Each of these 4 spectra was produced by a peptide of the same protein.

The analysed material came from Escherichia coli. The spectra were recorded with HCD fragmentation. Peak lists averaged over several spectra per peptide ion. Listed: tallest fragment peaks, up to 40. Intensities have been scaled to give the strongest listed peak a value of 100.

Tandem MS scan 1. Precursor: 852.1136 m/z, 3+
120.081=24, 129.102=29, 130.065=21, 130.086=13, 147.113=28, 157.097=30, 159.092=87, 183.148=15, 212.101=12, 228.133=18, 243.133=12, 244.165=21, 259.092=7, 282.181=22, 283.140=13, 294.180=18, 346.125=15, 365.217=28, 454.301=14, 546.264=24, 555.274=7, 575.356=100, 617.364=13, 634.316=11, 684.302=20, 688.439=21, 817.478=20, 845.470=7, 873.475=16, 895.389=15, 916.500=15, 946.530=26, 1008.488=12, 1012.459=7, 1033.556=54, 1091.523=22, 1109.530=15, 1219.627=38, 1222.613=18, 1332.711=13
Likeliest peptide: TMGPAPEPNLTILWSEELPIAFK 99%
Fragment ions: 120.081 = imm. F, 129.102 = y1-H2O+, 130.086 = y1-NH3+, 147.113 = y1+, 159.092 = imm. W, 212.101 = PN internal, 228.133 = NL internal, 243.133 = EL internal, 259.092 = EE internal, 282.181 = PIA internal, 294.180 = y2+, 346.125 = SEE internal, 365.217 = y3+, 575.356 = y5+, 684.302 = b7+, 688.439 = y6+, 817.478 = y7+, 895.389 = b9+, 946.530 = y8+, 1008.488 = b10+, 1033.556 = y9+, 1091.523 = b11-H2O+, 1109.530 = b11+, 1219.627 = y10+, 1222.613 = b12+, 1332.711 = y11+

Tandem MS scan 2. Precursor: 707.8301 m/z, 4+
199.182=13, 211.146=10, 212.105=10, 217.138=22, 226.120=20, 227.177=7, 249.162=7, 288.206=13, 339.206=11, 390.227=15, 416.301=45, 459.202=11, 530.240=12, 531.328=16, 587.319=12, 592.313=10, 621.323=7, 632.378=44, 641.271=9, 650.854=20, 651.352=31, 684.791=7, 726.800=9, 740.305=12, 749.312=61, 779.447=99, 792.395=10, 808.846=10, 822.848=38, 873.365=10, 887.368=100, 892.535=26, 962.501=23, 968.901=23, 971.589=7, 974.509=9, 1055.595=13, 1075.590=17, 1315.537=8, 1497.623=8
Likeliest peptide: SSFHAYGREMDSEFEYLFTDLRK 99%
Fragment ions: 390.227 = y6++, 416.301 = y3+, 459.202 = b4+, 530.240 = b5+, 531.328 = y4+, 632.378 = y5+, 641.271 = b11++, 684.791 = b12++, 740.305 = b13-H2O++, 749.312 = b13++, 779.447 = y6+, 822.848 = b14++, 887.368 = b15++, 892.535 = y7+, 968.901 = b16++, 1055.595 = y8+, 1497.623 = b13+

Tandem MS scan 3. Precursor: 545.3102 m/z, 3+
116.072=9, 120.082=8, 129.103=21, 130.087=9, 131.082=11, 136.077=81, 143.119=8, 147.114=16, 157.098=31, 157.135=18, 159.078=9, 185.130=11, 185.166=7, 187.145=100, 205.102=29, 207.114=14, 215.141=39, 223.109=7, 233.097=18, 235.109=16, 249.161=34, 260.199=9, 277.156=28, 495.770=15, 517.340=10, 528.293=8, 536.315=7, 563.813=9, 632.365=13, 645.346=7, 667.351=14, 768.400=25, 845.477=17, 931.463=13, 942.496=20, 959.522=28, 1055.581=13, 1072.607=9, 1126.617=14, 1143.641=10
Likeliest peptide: TLLYAINGGVDEKLK 99%
Fragment ions: 129.103 = y1-H2O+, 130.087 = y1-NH3+, 136.077 = imm. Y, 147.114 = y1+, 157.098 = GV internal, 157.135 = AI-CO internal, 185.130 = AI internal, 187.145 = a2+, 207.114 = YA-CO internal, 215.141 = b2+, 235.109 = YA internal, 249.161 = LY-CO internal, 260.199 = y2+, 277.156 = LY internal, 517.340 = y4+, 528.293 = y10-NH3++, 563.813 = y11-NH3++, 632.365 = y5+, 645.346 = y12-NH3++, 845.477 = y8+, 942.496 = y9-NH3+, 959.522 = y9+, 1055.581 = y10-NH3+, 1072.607 = y10+, 1126.617 = y11-NH3+, 1143.641 = y11+

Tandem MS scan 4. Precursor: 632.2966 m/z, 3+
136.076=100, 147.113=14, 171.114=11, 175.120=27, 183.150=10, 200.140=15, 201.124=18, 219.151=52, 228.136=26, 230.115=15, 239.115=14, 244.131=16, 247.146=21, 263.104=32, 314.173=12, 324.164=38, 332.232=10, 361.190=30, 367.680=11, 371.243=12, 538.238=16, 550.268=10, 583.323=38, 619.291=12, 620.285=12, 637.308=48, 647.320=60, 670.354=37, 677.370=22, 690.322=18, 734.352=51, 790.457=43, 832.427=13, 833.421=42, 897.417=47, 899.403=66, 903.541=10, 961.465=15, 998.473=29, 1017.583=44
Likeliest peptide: THNQGVFDVYSPDM[Oxidation]LR 99%
Fragment ions: 136.076 = imm. Y, 175.120 = y1+, 219.151 = VF-CO internal, 239.115 = b2+, 247.146 = VF internal, 263.104 = FD internal, 324.164 = y5++, 367.680 = y6++, 371.243 = y3-CH4SO+, 538.238 = b5+, 550.268 = y4+, 583.323 = y5-CH4SO+, 619.291 = b6-H2O+, 620.285 = b6-NH3+, 637.308 = b6+, 647.320 = y5+, 670.354 = y6-CH4SO+, 734.352 = y6+, 833.421 = y7-CH4SO+, 897.417 = y7+, 899.403 = b8+, 998.473 = b9+

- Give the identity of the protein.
  PFL-like enzyme TdcE (tdcE, P42632).

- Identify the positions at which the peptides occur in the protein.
  SSFHAYGREMDSEFEYLFTDLRK (125-147), THNQGVFDVYSPDMLR (148-163), TMGPAPEPNLTILWSEELPIAFK (367-389), TLLYAINGGVDEKLK (446-460).

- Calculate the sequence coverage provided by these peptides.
  10% (77 of 764 residues).